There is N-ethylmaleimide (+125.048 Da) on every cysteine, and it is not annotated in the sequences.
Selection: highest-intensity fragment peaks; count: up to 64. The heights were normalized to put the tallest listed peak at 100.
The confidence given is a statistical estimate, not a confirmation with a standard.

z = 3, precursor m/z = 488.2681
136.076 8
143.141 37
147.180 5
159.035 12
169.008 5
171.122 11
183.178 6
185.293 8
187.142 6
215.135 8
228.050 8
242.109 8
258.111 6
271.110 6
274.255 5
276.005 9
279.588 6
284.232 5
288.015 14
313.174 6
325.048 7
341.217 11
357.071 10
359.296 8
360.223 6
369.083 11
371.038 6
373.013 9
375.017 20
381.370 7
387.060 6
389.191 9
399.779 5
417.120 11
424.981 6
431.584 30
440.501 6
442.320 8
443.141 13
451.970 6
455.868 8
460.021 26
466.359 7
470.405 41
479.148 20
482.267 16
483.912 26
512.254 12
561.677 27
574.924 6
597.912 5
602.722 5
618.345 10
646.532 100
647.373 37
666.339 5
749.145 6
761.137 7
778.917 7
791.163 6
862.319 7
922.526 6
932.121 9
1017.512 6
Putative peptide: GLGLVTEVFRDEK
Match confidence: 0.90
Calculated monoisotopic mass: 1461.7827 Da
Precursor mass error: -0.2 ppm
Matched intensity: 6%
Bonds covered: 3 of 12
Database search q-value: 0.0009
Stretches of unproven order: G1-G3, T6-K13
Identified fragments: precursor-H2O+++ at 482.267 | y8++ at 512.254 | b4 at 341.217 | y10++ at 618.345

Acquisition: Protease used: trypsin. Mass spectrometer: Orbitrap Fusion Lumos. Fragmentation method: HCD.